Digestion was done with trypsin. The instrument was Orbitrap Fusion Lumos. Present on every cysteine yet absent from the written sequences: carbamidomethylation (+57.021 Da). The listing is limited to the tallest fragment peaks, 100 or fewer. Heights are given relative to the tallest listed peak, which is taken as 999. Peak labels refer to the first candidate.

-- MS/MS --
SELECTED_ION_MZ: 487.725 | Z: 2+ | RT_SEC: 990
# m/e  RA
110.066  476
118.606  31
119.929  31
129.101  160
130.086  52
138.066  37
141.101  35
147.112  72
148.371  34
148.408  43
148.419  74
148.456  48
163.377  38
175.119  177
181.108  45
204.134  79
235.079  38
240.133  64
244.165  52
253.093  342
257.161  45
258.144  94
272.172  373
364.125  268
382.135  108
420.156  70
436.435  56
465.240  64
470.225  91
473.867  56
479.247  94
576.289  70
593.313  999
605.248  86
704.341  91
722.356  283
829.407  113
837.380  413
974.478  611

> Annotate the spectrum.
y1 175.119; b2-H2O 235.079; b2 253.093; b3-H2O 364.125; b3 382.135; y5-NH3 576.289; y5 593.313; y6-H2O 704.341; y6 722.356; y7 837.380

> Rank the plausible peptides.
HDEPPSHR
Estimated confidence: almost certain, 99%